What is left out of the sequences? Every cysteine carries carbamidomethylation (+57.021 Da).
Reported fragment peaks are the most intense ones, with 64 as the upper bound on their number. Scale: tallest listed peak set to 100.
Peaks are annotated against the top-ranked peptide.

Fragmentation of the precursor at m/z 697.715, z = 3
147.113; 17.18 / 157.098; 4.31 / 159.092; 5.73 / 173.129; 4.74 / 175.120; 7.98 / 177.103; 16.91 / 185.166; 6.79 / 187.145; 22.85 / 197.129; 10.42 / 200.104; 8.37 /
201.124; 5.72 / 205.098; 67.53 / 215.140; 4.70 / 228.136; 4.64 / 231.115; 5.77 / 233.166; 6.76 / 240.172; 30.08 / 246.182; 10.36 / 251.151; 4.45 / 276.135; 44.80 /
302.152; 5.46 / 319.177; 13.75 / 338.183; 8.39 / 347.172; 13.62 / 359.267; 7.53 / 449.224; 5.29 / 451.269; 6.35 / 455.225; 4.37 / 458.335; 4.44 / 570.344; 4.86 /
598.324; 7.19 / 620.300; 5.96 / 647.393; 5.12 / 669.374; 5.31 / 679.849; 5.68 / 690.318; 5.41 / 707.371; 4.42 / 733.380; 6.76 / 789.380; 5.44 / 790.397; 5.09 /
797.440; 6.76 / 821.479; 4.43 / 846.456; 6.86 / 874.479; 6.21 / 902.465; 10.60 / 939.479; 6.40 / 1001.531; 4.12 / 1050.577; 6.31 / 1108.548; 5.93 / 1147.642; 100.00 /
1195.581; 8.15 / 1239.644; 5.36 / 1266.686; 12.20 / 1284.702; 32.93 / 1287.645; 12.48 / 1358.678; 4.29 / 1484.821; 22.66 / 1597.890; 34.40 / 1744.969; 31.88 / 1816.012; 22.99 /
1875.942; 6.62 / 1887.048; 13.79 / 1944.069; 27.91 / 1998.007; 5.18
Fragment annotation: y(1) 147.113; y(2) 246.182; y(3) 359.267; y(4) 458.335; y(7) 821.479; y(10) 1147.642; y(11) 1284.702; y(13) 1484.821; y(14) 1597.890; y(15) 1744.969; y(16) 1816.012; y(17) 1887.048; y(18) 1944.069; b(2) 205.098; b(3) 276.135; b(4) 347.172; y(11)-H2O 1266.686; a(2) 177.103; a(4) 319.177; int. LS-CO 173.129; int. GAA 200.104; int. LS 201.124; int. LH 251.151; int. SLH 338.183; int. LSLH 451.269
Candidate peptides:
* FGAAFLSLHPTQYAEVLVK	0.99
Modifications: none | Formula: C100H151N23O26 | Monoisotopic mass: 2090.1201 Da | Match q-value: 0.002 | Protein's organism: Enterobacter cloacae | Precursor neutral mass: 2090.123 Da | Termini: one end was not made by the enzyme

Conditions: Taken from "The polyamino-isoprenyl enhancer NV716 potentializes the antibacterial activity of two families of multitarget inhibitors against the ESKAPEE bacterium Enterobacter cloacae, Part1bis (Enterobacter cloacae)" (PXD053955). The sample was prepared from Enterobacter cloacae. Sample conditions: strain: ATCC 23355; material: cell lysate; extract: streptavidin enrichment of click-labelled proteins. Proteins were digested with trypsin. The mass spectrometer used for acquisition was Q Exactive Plus. Peaks come from MaxQuant's processed lists, in which most multiply charged fragments are given as 1+.